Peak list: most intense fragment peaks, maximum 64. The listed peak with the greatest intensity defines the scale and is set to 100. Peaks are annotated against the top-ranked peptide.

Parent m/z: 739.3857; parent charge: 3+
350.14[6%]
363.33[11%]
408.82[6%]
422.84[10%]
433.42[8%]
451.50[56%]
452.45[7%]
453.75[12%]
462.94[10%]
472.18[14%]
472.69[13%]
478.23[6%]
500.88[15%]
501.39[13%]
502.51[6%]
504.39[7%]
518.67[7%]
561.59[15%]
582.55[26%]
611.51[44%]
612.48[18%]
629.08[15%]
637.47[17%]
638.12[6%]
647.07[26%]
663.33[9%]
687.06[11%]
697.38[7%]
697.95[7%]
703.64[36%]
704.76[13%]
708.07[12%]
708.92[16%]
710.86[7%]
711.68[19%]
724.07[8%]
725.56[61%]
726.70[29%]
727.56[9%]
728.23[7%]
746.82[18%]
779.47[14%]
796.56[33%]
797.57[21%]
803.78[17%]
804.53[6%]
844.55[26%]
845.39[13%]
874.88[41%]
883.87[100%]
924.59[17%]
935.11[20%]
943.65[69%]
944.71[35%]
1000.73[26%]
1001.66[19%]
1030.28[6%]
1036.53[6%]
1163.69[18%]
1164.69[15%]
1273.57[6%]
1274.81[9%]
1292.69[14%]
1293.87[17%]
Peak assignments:
451.50 y1 +K[+304.2071]
611.51 y2 +C[+57.0215]
725.56 y3 +N
363.33 y3^2
796.56 y4 +A
924.59 y5 +Q
462.94 y5^2
637.47 y8^2 +GYE
687.06 y9^2 +V
504.39 b2 +[+304.2071]-QA
561.59 b3 +G
844.55 b5 +PW
943.65 b6 +V
1000.73 b7 +G
500.88 b7^2
1163.69 b8 +Y
582.55 b8^2
1292.69 b9 +E
647.07 b9^2
710.86 b10^2 +Q
746.82 b11^2 +A
803.78 b12^2 +N
883.87 b13^2 +C[+57.0215]
779.47 y4-NH3
1036.53 y6-NH3
452.45 y1 iso1
612.48 y2 iso1
726.70 y3 iso1
797.57 y4 iso1
845.39 b5 iso1
944.71 b6 iso1
1001.66 b7 iso1
1164.69 b8 iso1
Best hit: [+304.2071]-QAGPWVGYEQANC[+57.0215]K[+304.2071]
Match confidence: 0.99
Mods: a TMTpro tag on the N-terminus, carbamidomethylation on C13 and a TMTpro tag on K14
Precursor mass error: +0.5 ppm
Bond coverage: 11 of 13
Source protein: Beta-crystallin B2 (Crybb2, P62696)
Location: 55-68
Peptide ends: one end was not made by the enzyme
Order not shown by the fragments: Q1-A2, P4-W5

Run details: The sample under study is from Mus musculus. The sample: material: retina; mixed conditions: nine mouse strains at 4, 12 and 18 months, both sexes, plus pooled carrier channel. The proteins underwent trypsin digestion. The spectra come from Orbitrap Eclipse, and fragmentation was by CID. The fragment scans are low resolution (about ±0.5 m/z).